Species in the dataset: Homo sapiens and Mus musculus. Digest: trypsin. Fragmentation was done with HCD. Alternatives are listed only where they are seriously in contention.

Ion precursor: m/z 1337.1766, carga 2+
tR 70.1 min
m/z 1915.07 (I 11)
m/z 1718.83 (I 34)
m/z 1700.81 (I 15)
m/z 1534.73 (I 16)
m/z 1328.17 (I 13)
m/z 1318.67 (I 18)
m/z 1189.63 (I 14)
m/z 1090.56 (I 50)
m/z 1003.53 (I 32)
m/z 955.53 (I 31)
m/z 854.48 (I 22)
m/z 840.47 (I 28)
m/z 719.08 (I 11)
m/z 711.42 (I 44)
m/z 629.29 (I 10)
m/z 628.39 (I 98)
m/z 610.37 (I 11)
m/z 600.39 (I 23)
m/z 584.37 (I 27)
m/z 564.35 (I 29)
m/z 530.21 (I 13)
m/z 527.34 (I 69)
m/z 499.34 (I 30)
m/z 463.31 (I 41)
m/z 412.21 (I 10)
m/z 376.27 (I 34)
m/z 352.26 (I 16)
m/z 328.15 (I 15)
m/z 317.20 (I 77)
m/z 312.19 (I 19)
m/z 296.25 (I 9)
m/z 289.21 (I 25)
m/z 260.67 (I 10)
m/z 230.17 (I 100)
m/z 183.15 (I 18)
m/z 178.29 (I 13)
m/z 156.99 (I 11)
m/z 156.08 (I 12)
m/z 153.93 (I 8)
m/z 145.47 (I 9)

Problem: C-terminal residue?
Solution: K (lysine).

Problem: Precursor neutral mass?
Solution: (m/z − 1.00728) × 2 = 2672.339 Da.

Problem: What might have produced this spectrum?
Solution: (+229.16)-SPLTPETPSSEEVSYEFTSK(+229.16), firm

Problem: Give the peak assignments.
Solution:
230.17 → whole tag
289.21 → a1
312.19 → internal PLT
317.20 → b1
328.15 → internal TPE
376.27 → y1
463.31 → y2
499.34 → a3
527.34 → b3
530.21 → internal PSSEE
564.35 → y3
600.39 → a4
610.37 → b4-H2O
628.39 → b4
711.42 → y4
840.47 → y5
854.48 → b6
955.53 → b7
1003.53 → y6
1090.56 → y7
1189.63 → y8
1318.67 → y9
1328.17 → prec-H2O 2+
1700.81 → y13-H2O
1718.83 → y13